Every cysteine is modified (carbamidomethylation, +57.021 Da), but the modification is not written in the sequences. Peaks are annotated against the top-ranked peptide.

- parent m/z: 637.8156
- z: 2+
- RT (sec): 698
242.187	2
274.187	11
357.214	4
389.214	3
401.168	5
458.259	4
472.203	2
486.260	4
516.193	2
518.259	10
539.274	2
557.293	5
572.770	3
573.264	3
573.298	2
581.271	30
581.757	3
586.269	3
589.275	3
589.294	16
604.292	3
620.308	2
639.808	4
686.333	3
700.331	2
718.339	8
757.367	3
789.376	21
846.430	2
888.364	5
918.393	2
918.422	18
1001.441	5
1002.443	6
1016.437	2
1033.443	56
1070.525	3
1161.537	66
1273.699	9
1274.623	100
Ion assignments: y2 +VR = 274.19, y3 +D = 389.21, y4 +E = 518.26, y5 +A = 589.29, y6 +E = 718.34, y7 +A = 789.38, y8 +E = 918.42, y9 +D = 1033.44, y10 +K = 1161.54, y10++ = 581.27, b2 +IK = 242.19, b3 +D = 357.21, b4 +E = 486.26, b5 +A = 557.29, b6 +E = 686.33, b7 +A = 757.37, b9 +ED = 1001.44, y6-H2O = 700.33, y10-NH3++ = 572.77, b5-H2O = 539.27, a4 = 458.26, p = 1274.62, EAEA internal = 401.17
Match: IKDEAEAEDVR 99%
Mods: none; Molecular formula: C52H87N15O22; Monoisotopic mass: 1273.6150 Da; Share of listed intensity explained: 87%; Backbone bonds with an ion: 9 of 10; Neutral mass: 1273.617 Da

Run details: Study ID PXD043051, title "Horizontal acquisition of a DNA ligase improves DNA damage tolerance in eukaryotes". Species of origin: Adineta vaga. Sample details: material: whole animal soluble protein extract. Cleaved with trypsin. Spectra from timsTOF Pro.